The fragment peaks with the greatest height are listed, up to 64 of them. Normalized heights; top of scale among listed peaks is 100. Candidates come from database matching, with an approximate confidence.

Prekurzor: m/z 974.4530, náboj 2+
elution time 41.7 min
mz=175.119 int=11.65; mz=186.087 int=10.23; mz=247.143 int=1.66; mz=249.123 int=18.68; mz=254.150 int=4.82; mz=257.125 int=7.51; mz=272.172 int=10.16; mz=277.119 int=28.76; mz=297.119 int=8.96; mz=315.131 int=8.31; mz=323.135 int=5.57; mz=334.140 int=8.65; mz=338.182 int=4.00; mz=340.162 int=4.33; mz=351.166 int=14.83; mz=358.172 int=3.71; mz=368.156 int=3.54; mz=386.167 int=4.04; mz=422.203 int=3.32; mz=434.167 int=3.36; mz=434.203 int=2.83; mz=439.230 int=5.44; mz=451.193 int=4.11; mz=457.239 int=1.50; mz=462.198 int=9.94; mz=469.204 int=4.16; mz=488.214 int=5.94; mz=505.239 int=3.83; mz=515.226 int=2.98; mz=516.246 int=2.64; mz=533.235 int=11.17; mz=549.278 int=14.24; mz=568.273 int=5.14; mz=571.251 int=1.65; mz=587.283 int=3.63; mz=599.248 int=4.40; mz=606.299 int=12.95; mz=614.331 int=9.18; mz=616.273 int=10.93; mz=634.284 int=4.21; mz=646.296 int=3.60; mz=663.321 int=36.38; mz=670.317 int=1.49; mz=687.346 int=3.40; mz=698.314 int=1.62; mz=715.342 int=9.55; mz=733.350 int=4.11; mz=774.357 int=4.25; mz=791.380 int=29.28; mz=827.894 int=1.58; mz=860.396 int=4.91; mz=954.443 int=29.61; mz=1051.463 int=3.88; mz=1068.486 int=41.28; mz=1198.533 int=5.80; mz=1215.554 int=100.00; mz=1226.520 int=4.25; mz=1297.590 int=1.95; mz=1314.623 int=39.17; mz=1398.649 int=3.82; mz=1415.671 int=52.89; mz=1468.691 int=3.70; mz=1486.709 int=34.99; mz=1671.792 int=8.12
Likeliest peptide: FEGQATVFNYQGGPNYR
Probability: 99%
Alternative assignments: nothing close
Error: +0.2 ppm; Matched intensity: 85%; Source protein: Probable adenylyltransferase/sulfurtransferase MoeZ (moeB, P74344); Location: 164-180; Observed mass: 1946.891 Da
Matched peaks: 1215.55 y10; 1415.67 y12; 1068.49 y9; 1314.62 y11; 663.32 y6; 1486.71 y13; 954.44 y8; 791.38 y7; 277.12 b2; 249.12 a2; 549.28 y4; 606.30 y5; 175.12 y1; 533.24 b5; 616.27 b6-H2O; 186.09 internal GQ; 462.20 b4; 715.34 b7-H2O; 297.12 internal EGQ-H2O; 334.14 b3; 315.13 internal EGQ; 1671.79 y15; 257.13 internal GQA; 1198.53 y10-NH3; 340.16 internal QGGP; 774.36 y7-NH3; 634.28 b6; 733.35 b7; 386.17 internal EGQA; 338.18 y2; 1051.46 y9-NH3; 505.24 a5; 1398.65 y12-NH3; 358.17 internal GQAT; 1468.69 y13-H2O; 646.30 y6-NH3; 515.23 b5-H2O; 434.20 a4; 1297.59 y11-NH3; 247.14 internal VF

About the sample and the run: The sample was sourced from Synechocystis sp. PCC 6803 substr. GT-I. Bead-beating lysis in 8 M urea/TEAB, DTT/CAA reduction-alkylation, Lys-C then trypsin digestion, C18 Sep-Pak cleanup; nanoLC on 50 cm C18 column, 90 min gradient, Q Exactive HF data-dependent Top 8 acquisition. Conditions of this sample: strain: PCC 6803 substrain GT-I; material: cells; medium: BG-11; setting: turbidostat photobioreactor, artificial day-night light regime, 7% CO2. Protein cleavage by trypsin. The mass spectrometer used was Q Exactive HF, with HCD as the fragmentation method.